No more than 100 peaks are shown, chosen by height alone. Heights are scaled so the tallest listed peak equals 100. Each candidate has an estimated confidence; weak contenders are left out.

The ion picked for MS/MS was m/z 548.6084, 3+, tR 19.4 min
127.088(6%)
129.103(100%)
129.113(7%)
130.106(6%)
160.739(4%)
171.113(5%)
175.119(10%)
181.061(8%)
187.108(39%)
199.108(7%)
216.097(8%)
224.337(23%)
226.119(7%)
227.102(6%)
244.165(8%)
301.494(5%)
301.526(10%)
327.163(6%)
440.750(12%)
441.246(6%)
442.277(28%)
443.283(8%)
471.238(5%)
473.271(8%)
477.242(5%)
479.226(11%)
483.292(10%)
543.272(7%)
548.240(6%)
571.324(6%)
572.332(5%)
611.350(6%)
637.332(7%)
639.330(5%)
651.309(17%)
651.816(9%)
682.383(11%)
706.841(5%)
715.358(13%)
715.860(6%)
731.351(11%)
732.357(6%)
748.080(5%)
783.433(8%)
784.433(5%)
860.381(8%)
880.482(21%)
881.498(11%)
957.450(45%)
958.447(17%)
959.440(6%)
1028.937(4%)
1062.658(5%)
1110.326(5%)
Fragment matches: y1 +R = 175.119, y4 +PVA = 442.277, y5 +E = 571.324, y6 +C(+57.02) = 731.351, y7 +E = 860.381, y8 +P = 957.450, y8++ = 479.226, y9++ +K = 543.272, y11++ +TD = 651.309, y12++ +K = 715.358, y12+++ = 477.242, y12-NH3++ = 706.841, a2 = 187.108, internal-KTDK = 473.271, imm(R) = 129.113, y4 iso1 = 443.283, y11++ iso1 = 651.816, y12++ iso1 = 715.860, y6 iso1 = 732.357, y8 iso1 = 958.447
Leading candidate: DVKTDKPEC(+57.02)EPVAR - confident, 99%
Molecular formula: C68H114N20O25S; Explained intensity: 43%; Cleavages seen: 9 of 13; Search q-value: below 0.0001; Residues whose order the peaks leave open: D1-V2, T4-D5, P11-A13
Looks chimeric with: SQPTAGAPAAPK/2 at m/z 548.29, with b2 = 216.097, y2 = 244.165, y5 = 483.292, y7 = 611.350, y8 = 682.383, y9 = 783.433, y10 = 880.482

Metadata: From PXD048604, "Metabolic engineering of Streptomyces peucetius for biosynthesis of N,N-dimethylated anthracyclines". Sample source (organism): Streptomyces peucetius subsp. caesius. The digestion used trypsin. Acquisition details: instrument Q Exactive HF, fragmentation HCD.